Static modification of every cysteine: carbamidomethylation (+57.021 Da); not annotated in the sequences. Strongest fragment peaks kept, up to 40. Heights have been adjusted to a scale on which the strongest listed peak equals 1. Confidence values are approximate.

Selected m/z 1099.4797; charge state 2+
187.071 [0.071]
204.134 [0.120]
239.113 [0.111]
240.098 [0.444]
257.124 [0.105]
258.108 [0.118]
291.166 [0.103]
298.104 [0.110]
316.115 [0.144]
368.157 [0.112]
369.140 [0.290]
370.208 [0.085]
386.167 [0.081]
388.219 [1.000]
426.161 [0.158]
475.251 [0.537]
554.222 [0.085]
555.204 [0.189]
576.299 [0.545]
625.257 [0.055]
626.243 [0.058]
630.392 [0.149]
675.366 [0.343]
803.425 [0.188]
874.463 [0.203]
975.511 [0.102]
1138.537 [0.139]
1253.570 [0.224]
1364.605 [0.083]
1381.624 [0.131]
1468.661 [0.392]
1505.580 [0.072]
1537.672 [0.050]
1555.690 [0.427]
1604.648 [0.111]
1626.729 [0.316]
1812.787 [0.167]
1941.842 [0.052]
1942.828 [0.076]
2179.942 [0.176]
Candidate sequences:
1. QQEGEASSQDM[+31.9898]TAQVTSPSGK [probable, 90%]
Calculated monoisotopic mass: 2196.9441 Da; Precursor mass error: +0.3 ppm; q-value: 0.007; Order not fixed by the main ion series: G4-E5, G20-K21
Labelled peaks: {"187.07": "int(EG)", "204.13": "y2", "239.11": "b2-H2O", "240.10": "b2-NH3", "257.12": "b2", "258.11": "int(QE)", "291.17": "y3", "298.10": "int(EGE-H2O)", "316.12": "int(EGE)", "368.16": "b3-H2O", "369.14": "b3-NH3", "370.21": "y4-H2O", "386.17": "b3", "388.22": "y4", "426.16": "b4-NH3", "475.25": "y5", "554.22": "b5-H2O", "555.20": "b5-NH3", "576.30": "y6", "625.26": "b6-H2O", "626.24": "b6-NH3", "675.37": "y7", "803.43": "y8", "874.46": "y9", "975.51": "y10", "1138.54": "y11", "1253.57": "y12", "1364.61": "y13-NH3", "1381.62": "y13", "1468.66": "y14", "1505.58": "b14-H2O", "1537.67": "y15-H2O", "1555.69": "y15", "1604.65": "b15-H2O", "1626.73": "y16", "1812.79": "y18", "1941.84": "y19"}

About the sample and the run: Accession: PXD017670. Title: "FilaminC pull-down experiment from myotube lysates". The study's record names Homo sapiens and Mus musculus. Pull-down study testing whether FILIP1 and other myotube proteins bind differently to two filamin C (FLNc) fragments. His-tagged FLNc domains 1-3 and domains 18-21 on Ni-NTA beads were used as bait in lysates of differentiated mouse C2 myotubes, with empty beads as control; one gel band per lane was analysed. C2 myotube lysate incubated with Ni-NTA beads carrying His-tagged FLNc d1-3 or d18-21; elution in Laemmli buffer, SDS-PAGE, one band per lane, in-gel tryptic digest; nano-LC (µPAC C18, 1 h gradient) on Q Exactive Plus, HCD. Recorded for this sample: strain: C2 myotubes; material: myotube lysate pull-down eluate (gel band). Digestion: trypsin. Fragment peaks have been charge-reduced to 1+ wherever their charge could be determined.